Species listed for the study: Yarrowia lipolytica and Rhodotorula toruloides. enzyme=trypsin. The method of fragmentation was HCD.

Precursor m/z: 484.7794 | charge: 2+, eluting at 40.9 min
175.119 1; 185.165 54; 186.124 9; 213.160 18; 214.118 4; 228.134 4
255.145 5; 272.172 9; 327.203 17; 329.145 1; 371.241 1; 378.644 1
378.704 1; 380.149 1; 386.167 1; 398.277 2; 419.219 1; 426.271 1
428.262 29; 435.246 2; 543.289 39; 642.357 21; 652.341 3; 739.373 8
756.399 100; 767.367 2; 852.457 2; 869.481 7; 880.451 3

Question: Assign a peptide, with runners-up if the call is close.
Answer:
- VINVDGVPR (almost certain)

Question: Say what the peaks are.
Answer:
y1 175.119
a2 185.165
int. NV-CO 186.124
b2 213.160
int. NV 214.118
int. IN 228.134
y2-NH3 255.145
y2 272.172
b3 327.203
int. NVD 329.145
y3 371.241
y7(2+) 378.704
int. NVDG 386.167
a4 398.277
b4 426.271
y4 428.262
y8(2+) 435.246
y5 543.289
y6 642.357
y7-NH3 739.373
y7 756.399
y8-NH3 852.457
y8 869.481

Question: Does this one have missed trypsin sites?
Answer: It has none.

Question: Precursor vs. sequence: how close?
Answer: Calculation gives m/z 484.7798, hence an error of -0.9 ppm.

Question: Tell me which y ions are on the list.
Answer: y1, y2, y3, y4, y5, y6, y7 and y8.

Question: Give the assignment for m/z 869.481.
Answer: What appears at m/z 869.481 is y8, namely the last 8 residues (INVDGVPR), charge 1+.